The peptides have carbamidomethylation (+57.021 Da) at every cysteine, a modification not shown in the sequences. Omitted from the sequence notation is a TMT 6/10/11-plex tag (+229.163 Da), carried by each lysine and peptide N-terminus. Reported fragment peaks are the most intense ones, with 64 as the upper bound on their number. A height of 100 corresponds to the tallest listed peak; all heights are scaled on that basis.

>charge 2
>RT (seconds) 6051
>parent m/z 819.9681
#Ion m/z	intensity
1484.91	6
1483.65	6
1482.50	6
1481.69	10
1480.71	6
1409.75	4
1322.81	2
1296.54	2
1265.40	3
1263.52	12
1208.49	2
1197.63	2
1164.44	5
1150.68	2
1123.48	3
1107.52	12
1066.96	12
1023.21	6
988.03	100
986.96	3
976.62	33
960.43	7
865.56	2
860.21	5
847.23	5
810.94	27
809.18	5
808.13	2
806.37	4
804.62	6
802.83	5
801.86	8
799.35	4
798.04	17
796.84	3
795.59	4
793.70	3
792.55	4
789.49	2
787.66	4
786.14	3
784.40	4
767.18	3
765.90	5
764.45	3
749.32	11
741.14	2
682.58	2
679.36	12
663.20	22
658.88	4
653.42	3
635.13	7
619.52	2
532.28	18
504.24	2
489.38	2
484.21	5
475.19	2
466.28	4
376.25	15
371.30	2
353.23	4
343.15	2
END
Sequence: SGGTMPSIFGVK
How sure: confident
Molecular formula: C68[13C]8H125N15[15N]2O20S
Calculated mass: 1637.9217 Da
Mass error: -0.0 ppm
Backbone bonds with an ion: 6 of 11
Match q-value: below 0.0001
Taxon: Mus musculus
Neutral mass: 1637.922 Da
Peak assignments: y7 976.62; parent-H2O(2+) 810.94; b5 663.20; y3 or b4 532.28; y1 376.25; b9 or y8 1107.52; b11 1263.52; y4 679.36; b8 960.43; b10 1164.44; b7 847.23; y5 792.55; a4 504.24; y2 475.19; y11 1322.81

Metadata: The biological material was derived from Mus musculus. The digestion used trypsin. Fragmentation technique: CID. Fragment m/z values are accurate only to about 0.5.